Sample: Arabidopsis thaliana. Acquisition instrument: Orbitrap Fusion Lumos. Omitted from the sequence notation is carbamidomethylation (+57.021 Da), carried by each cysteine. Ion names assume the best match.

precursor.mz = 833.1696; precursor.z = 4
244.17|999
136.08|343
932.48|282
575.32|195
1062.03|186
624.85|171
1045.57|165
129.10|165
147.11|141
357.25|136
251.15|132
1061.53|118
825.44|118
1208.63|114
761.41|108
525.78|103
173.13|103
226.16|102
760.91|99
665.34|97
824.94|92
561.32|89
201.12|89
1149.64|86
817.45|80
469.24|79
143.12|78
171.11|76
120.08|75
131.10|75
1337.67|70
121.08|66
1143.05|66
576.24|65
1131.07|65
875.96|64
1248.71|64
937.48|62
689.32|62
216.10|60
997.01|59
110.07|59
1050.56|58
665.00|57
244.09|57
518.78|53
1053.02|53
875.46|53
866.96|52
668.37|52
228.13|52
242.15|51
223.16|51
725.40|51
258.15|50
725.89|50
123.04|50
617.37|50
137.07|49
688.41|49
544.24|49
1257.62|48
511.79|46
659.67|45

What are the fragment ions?
147.11: y1; 244.17: y2; 357.25: y3; 617.37: y5; 688.41: y6; 817.45: y7; 932.48: y8; 1045.57: y9; 1208.63: y10; 1337.67: y11; 251.15: b2; 937.48: b9; 469.24: b9++; 1050.56: b10; 525.78: b10++; 1149.64: b11; 575.32: b11++; 1248.71: b12; 624.85: b12++; 668.37: b13++; 725.40: b14++; 760.91: b15++; 824.94: b16++; 875.46: b17++; 997.01: b19++; 665.00: b19+++; 1061.53: b20++; 1143.05: b21++; 129.10: y1-H2O; 226.16: y2-H2O; 866.96: b17-NH3++; 1053.02: b20-NH3++; 223.16: a2; 143.12: int. LG-CO; 171.11: int. LG; 216.10: int. TN; 244.09: int. NE; 110.07: H immonium; 136.08: Y immonium; 665.34: b19+++ M+1; 725.89: b14++ M+1; 761.41: b15++ M+1; 825.44: b16++ M+1; 875.96: b17++ M+1; 1062.03: b20++ M+1

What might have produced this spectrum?
HLGTGKDLDIVVSNAQTNEEYLDEAM[Oxidation]LIPK (prob. 0.99)

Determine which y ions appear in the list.
y1, y2, y3, y5, y6, y7, y8, y9, y10 and y11.

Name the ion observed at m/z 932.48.
m/z 932.48 is due to y8, that is, the last 8 residues (DEAMLIPK), charge 1+.

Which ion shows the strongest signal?
What appears at m/z 244.17 is y2, namely the last 2 residues (PK), charge 1+.